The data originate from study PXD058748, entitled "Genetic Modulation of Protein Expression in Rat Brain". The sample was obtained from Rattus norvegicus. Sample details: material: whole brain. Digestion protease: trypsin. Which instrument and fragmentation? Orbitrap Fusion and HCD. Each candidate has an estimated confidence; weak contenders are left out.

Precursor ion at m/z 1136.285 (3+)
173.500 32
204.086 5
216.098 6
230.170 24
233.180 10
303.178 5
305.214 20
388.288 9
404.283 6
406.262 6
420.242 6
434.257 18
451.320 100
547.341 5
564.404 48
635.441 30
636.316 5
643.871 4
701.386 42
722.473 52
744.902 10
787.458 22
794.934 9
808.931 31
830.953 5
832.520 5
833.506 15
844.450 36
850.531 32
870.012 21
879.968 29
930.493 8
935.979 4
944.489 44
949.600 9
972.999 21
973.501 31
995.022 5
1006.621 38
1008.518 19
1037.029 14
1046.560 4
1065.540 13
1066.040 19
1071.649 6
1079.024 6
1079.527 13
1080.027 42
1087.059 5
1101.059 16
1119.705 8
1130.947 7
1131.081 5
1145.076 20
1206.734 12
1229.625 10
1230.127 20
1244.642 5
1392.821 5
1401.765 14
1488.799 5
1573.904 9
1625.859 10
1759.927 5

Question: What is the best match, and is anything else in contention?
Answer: (tmtpro)-ELTRPVASQDSQAAEGAGGASLGVQSALK(tmtpro), probability 99%

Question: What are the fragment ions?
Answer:
* 216.098 = int. SQ
* 305.214 = cleaved tag
* 406.262 = a1
* 434.257 = b1
* 451.320 = y1
* 547.341 = b2
* 564.404 = y2
* 635.441 = y3
* 643.871 = b9(2+)
* 701.386 = b10(2+)
* 722.473 = y4
* 744.902 = b11(2+)
* 787.458 = b4-NH3
* 808.931 = b12(2+)
* 832.520 = y5-H2O
* 833.506 = y5-NH3
* 844.450 = b13(2+)
* 850.531 = y5
* 879.968 = b14(2+)
* 935.979 = b15-NH3(2+)
* 944.489 = b15(2+)
* 949.600 = y6
* 972.999 = b16(2+)
* 973.501 = b16(2+) iso1
* 995.022 = y19-NH3(2+)
* 1006.621 = y7
* 1008.518 = b17(2+)
* 1037.029 = b18(2+)
* 1065.540 = b19(2+)
* 1066.040 = b19(2+) iso1
* 1071.649 = b7
* 1101.059 = b20(2+)
* 1119.705 = y8
* 1206.734 = y9
* 1229.625 = b23(2+)
* 1230.127 = b23(2+) iso1
* 1244.642 = y24-H2O(2+)
* 1401.765 = b10
* 1488.799 = b11